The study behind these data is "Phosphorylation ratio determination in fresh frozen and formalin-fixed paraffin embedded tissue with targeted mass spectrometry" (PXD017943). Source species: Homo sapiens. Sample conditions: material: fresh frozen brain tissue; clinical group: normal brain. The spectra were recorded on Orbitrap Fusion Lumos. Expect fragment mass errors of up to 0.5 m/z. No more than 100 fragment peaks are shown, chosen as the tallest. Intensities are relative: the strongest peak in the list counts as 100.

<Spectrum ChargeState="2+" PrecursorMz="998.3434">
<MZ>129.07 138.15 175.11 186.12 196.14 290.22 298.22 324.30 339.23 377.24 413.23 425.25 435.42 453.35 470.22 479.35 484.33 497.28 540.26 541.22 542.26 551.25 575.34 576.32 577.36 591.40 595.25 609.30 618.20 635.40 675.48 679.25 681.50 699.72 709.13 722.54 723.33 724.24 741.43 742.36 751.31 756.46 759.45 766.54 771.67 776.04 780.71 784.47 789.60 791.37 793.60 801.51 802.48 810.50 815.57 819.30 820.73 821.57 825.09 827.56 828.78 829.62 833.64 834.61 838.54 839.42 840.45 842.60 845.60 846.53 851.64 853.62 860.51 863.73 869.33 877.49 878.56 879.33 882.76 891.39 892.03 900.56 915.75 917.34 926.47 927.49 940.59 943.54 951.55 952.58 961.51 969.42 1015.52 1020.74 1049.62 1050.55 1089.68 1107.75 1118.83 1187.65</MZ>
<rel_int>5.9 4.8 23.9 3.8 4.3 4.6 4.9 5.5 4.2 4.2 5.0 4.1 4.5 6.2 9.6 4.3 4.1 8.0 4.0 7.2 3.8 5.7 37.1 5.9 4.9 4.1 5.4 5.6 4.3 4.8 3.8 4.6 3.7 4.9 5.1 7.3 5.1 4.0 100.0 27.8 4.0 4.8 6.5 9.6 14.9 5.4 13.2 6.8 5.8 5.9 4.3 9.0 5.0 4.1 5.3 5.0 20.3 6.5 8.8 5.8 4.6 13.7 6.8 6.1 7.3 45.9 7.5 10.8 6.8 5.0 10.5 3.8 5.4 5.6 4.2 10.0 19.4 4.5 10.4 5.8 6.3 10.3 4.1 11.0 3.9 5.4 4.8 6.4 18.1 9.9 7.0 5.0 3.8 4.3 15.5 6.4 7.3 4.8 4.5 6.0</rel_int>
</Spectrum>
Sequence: T[+79.9663]SSKES[+79.9663]S[+79.9663]PIPS[+79.9663]PTSDR (40%); TS[+79.9663]SKES[+79.9663]S[+79.9663]PIPS[+79.9663]PTSDR (25%); TSS[+79.9663]KES[+79.9663]S[+79.9663]PIPS[+79.9663]PTSDR (20%)
Localization is not certain.
Protein match: Spectrin beta chain, non-erythrocytic 1 (SPTBN1, Q01082); Location: 2159-2174; Taxon: Homo sapiens
Ion assignments, taking the likeliest candidate: 741.43 y7-H3PO4; 839.42 y7; 575.34 y5; 175.11 y1; 951.55 y9-H3PO4; 1049.62 y9; 840.45 y7 iso1; 1050.55 y9 iso1; 576.32 y5 iso1; 595.25 b5-H2O; 290.22 y2; 377.24 y3; 484.33 b4